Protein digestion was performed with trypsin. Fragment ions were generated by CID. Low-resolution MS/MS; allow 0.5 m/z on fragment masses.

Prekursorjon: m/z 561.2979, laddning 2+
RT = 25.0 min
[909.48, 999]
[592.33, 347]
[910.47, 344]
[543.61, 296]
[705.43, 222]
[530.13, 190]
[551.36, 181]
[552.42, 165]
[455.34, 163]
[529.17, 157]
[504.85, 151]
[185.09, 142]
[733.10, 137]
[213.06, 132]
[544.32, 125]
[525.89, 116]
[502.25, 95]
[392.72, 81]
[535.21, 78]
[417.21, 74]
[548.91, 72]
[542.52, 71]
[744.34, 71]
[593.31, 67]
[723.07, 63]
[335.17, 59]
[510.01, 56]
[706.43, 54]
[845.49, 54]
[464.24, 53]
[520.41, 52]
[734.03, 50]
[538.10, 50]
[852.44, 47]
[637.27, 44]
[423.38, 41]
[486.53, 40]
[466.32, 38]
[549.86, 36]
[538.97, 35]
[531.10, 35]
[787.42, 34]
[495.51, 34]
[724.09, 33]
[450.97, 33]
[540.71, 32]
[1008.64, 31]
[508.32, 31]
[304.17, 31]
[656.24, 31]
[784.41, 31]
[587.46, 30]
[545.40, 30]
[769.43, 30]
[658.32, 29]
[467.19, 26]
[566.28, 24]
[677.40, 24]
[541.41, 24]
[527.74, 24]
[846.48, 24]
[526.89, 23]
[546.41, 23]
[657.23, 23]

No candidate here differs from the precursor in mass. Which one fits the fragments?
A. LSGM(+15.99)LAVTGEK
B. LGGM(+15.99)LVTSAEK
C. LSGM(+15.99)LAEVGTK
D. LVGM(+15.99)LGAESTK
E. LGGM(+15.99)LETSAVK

Chosen: D (LVGM(+15.99)LGAESTK). How many b and y ions does each candidate match? 3 for A, 5 for B, 2 for C, 16 for D and 2 for E.

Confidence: near certain, 99%
Identified fragments: 185.09 = a(2), 213.06 = b(2), 335.17 = y(3), 417.21 = b(4), 455.34 = y(9)++, 464.24 = y(4), 502.25 = a(5), 504.85 = y(10)++, 530.13 = b(5), 531.10 = b(5) isotope, 535.21 = y(5), 587.46 = b(6), 592.33 = y(6), 593.31 = y(6) isotope, 658.32 = b(7), 705.43 = y(7), 706.43 = y(7) isotope, 769.43 = b(8)-H2O, 787.42 = b(8), 852.44 = y(8), 909.48 = y(9), 910.47 = y(9) isotope